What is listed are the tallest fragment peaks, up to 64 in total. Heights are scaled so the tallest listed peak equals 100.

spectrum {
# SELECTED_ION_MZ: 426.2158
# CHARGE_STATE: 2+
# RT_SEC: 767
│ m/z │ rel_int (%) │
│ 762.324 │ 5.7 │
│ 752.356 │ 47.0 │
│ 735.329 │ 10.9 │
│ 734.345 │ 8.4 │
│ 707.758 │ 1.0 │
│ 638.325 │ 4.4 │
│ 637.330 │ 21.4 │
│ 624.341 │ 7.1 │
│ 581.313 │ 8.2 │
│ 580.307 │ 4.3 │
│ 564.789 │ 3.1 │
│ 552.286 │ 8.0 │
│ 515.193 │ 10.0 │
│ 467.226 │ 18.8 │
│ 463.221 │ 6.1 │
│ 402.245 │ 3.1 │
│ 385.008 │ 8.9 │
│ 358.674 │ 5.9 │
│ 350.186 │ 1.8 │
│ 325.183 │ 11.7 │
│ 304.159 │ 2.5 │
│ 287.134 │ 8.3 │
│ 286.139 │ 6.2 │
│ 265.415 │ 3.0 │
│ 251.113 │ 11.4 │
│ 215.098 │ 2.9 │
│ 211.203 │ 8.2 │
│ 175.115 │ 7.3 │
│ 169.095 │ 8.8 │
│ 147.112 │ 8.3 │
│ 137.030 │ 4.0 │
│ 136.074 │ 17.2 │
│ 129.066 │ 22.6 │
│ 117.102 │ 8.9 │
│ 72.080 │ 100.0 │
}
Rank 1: VN(+0.98)AVYER 0.99
Modified residues: deamidation on N2; Formula: C37H58N10O13; Calculated mass: 850.4185 Da; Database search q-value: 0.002; From protein: Regulatory P domain of subtilisin-like proprotein convertase (SapgrDRAFT_1234, J0P663); Protein positions: 226-232; Measured neutral mass: 850.417 Da; Residues the ladder does not order: E6-R7
Identified fragments: y2 = 304.159, y3 = 467.226, y5 = 637.330, y6 = 752.356, b2 = 215.098, b3 = 286.139, y2-NH3 = 287.134, y6-H2O = 734.345, y6-NH3 = 735.329, imm(V) = 72.080, imm(Y) = 136.074

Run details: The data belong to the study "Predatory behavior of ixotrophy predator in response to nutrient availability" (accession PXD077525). The sample was obtained from Saprospira sp. CCB-QB6. Recorded for this sample: strain: CCB-QB6; material: culture supernatant (secreted proteins); medium: low-nutrient; time: 9 h. The peptides come from proteins digested with trypsin. How were the spectra acquired? On 6550 iFunnel Q-TOF LC/MS, using CID.